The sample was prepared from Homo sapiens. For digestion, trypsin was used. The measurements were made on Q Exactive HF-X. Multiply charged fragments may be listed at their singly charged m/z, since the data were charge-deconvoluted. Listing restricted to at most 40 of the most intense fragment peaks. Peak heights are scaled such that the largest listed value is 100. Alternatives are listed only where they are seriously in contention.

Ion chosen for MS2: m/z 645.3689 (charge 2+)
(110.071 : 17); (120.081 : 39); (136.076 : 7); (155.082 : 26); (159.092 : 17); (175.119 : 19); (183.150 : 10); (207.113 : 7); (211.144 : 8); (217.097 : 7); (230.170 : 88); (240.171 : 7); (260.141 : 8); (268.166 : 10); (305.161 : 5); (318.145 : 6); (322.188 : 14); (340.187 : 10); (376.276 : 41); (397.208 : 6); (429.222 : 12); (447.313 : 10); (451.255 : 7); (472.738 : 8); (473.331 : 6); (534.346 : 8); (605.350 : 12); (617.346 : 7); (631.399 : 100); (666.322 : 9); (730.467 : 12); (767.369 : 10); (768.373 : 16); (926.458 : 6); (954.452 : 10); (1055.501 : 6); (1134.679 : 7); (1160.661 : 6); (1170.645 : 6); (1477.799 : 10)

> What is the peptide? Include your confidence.
GPLEYVPSAK(tmt)
Certainty: 99%
Also possible: none in contention

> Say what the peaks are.
376.276 y1 +K(tmt) | 447.313 y2 +A | 534.346 y3 +S | 631.399 y4 +P | 730.467 y5 +V | 155.082 b2 +GP | 268.166 b3 +L | 397.208 b4 +E | 240.171 a3 | 340.187 int. PLE | 136.076 imm. Y | 230.170 cleaved tag